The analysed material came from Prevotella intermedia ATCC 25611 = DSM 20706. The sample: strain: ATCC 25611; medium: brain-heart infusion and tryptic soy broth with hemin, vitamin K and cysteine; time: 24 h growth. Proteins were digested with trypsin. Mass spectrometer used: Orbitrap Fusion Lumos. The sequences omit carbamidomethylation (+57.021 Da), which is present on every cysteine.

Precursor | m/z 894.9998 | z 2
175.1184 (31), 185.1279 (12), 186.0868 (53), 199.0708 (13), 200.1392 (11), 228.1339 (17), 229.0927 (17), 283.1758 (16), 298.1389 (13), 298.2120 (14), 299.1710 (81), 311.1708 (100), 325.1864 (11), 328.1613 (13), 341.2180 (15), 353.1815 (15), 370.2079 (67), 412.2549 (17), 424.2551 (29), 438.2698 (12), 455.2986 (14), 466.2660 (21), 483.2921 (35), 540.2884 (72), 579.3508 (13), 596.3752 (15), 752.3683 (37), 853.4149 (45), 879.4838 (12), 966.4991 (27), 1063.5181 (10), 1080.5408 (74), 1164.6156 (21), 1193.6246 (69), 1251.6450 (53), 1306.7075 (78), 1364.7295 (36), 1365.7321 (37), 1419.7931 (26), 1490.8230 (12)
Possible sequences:
1. ANIAILLNITPDHLDR	0.99
Modified residues: none
Elemental formula: C79H133N23O24
Intensity explained: 70%
Bond coverage: 11 of 15
Protein match: UDP-N-acetylmuramoylalanine--D-glutamate ligase (murD, A0A1P8JI15)
Location: 170-185
Order taken from the database: A1-N2, P11-D12, H13-D15
Peak annotations:
175.1184 31 y1
185.1279 12 int IA
186.0868 53 b2
199.0708 13 ?
200.1392 11 int NI-CO
228.1339 17 int NI
229.0927 17 ?
283.1758 16 ?
298.1389 13 ?
298.2120 14 int IAI
299.1710 81 b3
311.1708 100 ?
325.1864 11 ?
328.1613 13 ?
341.2180 15 int LLN
353.1815 15 b4-NH3
370.2079 67 b4
412.2549 17 int NIAI
424.2551 29 ?
438.2698 12 ?
455.2986 14 a5
466.2660 21 b5-NH3
483.2921 35 b5
540.2884 72 y4
579.3508 13 b6-NH3
596.3752 15 b6
752.3683 37 y6
853.4149 45 y7
879.4838 12 ?
966.4991 27 y8
1063.5181 10 y9-NH3
1080.5408 74 y9
1164.6156 21 ?
1193.6246 69 y10
1251.6450 53 ?
1306.7075 78 y11
1364.7295 36 ?
1365.7321 37 ?
1419.7931 26 y12
1490.8230 12 y13